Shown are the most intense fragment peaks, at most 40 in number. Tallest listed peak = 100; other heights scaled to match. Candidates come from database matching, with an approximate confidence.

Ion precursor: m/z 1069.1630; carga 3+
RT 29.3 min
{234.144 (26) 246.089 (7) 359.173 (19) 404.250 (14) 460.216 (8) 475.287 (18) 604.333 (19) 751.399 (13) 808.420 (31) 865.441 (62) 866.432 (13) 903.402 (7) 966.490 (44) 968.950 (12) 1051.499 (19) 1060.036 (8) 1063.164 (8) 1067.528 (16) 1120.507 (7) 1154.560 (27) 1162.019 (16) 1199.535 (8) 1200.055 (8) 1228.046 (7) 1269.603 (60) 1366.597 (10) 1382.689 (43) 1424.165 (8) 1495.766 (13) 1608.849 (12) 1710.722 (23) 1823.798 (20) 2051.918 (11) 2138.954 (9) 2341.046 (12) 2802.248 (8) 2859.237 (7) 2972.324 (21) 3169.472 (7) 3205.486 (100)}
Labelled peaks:
ion	m/z
y2	234.144
b2	246.089
b3	359.173
y4	404.250
b4	460.216
y5	475.287
y6	604.333
y7	751.399
y8	808.420
y9	865.441
y10	966.490
precursor-H2O+++	1063.164
y11	1067.528
y12	1154.560
y13	1269.603
y14	1382.689
y26++	1424.165
y15	1495.766
y16	1608.849
b14	1710.722
b15	1823.798
b17	2051.918
b18	2138.954
b20	2341.046
b25	2802.248
b26	2859.237
b27	2972.324
precursor	3205.486
Peptide candidates: {"NMITGTSQADC[Glutathione]AVLIIDSTTGGFEAGISK": "75%"}
Neutral mass: 3204.467 Da

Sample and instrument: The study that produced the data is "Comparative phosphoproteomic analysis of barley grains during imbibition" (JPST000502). Recorded for this sample: organism: Hordeum vulgare; strain: Golden Promise; material: embryo; extract: phosphopeptide enrichment (HAMMOC, titania). Peptides were generated by digestion with trypsin. For these measurements the instrument was TripleTOF 5600.